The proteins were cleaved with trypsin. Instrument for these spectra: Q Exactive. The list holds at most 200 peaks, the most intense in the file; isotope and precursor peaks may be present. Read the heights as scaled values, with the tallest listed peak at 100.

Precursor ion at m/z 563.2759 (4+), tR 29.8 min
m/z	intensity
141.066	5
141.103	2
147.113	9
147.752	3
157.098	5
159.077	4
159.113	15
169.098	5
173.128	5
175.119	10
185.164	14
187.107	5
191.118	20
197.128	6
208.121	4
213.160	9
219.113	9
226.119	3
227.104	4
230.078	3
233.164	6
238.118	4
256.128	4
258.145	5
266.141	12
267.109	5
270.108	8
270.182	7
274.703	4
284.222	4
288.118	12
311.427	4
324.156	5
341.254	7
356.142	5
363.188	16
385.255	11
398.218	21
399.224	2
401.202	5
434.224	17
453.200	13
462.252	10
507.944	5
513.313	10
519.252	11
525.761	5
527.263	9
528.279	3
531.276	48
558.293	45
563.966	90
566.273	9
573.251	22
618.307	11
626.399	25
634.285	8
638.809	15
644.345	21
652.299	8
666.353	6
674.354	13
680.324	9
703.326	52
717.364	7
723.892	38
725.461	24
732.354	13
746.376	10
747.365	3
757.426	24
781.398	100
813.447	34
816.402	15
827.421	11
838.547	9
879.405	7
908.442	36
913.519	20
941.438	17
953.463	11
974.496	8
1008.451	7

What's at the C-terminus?
Lysine, K.

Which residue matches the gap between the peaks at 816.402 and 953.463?
The peaks are 137.061 apart, matching histidine (H) with residue mass 137.059.

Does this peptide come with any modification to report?
The answer is no.

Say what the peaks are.
147.113 = y1 +K; 363.188 = y3 +SE; 434.224 = y4 +A; 531.276 = y5 +P; 266.141 = y5(2+); 618.307 = y6 +S; 732.354 = y7 +N; 398.218 = b3 +IFH; 527.263 = b4 +E; 816.402 = b7 +AFA; 953.463 = b8 +H; 525.761 = b9(2+) +P; 638.809 = b11(2+) +PE; 703.326 = b12(2+) +E; 258.145 = y2-H2O; 827.421 = y8-H2O; 233.164 = a2; 238.118 = internal SPA-H2O; 256.128 = internal SPA; 270.108 = internal ASE-H2O; 288.118 = internal ASE; 324.156 = internal PPE; 356.142 = internal PEE; 453.200 = internal PPEE; 680.324 = internal PPEELN; 399.224 = b3 iso1

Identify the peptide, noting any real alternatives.
IFHEAFAHPPEELNSPASEK (99%)

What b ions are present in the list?
b3, b4, b7, b8, b9, b11 and b12.